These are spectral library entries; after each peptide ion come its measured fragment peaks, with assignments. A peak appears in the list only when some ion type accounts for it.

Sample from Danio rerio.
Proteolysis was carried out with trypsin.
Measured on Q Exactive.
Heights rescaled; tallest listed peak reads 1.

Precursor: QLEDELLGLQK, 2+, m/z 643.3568
101.07|0.578 a1
102.06|0.692 immonium E
129.10|1.000 y1-H2O
130.09|0.497 y1-NH3
147.11|0.829 y1
214.15|0.607 a2
224.14|0.254 b2-H2O
225.12|0.283 b2-NH3
242.15|0.251 b2
257.16|0.263 y2-H2O
258.15|0.510 y2-NH3
275.17|0.297 y2
299.17|0.177 GLQ internal
358.16|0.192 LED internal
374.12|0.164 EDE internal
445.28|0.966 y4
469.19|0.287 b4-NH3
558.36|0.422 y5
597.25|0.187 b5-H2O
634.35|0.295 prec-H2O^2
671.44|0.175 y6
710.34|0.182 b6-H2O
880.45|0.257 b8-H2O
915.51|0.331 y8
1044.56|0.262 y9
Assignment confidence: 99%